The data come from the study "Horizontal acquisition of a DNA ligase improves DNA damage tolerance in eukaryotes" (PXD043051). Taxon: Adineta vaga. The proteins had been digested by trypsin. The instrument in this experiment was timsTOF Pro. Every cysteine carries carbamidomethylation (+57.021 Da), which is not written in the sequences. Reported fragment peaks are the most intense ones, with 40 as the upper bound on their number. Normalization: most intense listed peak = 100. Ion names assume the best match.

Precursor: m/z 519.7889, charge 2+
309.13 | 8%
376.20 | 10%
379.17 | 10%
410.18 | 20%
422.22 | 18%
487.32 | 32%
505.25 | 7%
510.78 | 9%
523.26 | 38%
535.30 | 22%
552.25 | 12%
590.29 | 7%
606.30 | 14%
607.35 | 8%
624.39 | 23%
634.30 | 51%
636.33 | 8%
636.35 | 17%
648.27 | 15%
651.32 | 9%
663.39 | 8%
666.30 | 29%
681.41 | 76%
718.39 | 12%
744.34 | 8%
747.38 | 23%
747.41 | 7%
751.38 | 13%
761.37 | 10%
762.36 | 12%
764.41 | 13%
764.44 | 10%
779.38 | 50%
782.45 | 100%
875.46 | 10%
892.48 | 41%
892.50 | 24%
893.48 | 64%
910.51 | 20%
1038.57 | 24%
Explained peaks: 487.32: y(4) | 624.39: y(5) | 681.41: y(6) | 782.45: y(7) | 910.51: y(8) | 552.25: b(6) | 666.30: b(7) | 779.38: b(8) | 764.44: y(7)-18 | 892.50: y(8)-18 | 893.48: y(8)-17 | 761.37: b(8)-18 | 762.36: b(8)-17 | 751.38: a(8) | 510.78: p-18^2 | 1038.57: p | 309.13: int(GHN) | 410.18: int(TGHN) | 422.22: int(GHNL)
Call: GAQTGHNLLK (very strong, 99%)
Modified residues: none; Precursor mass error: +1.4 ppm; Bonds covered: 7 of 9; Neutral mass: 1037.563 Da; Order not shown by the fragments: G1-A2, L9-K10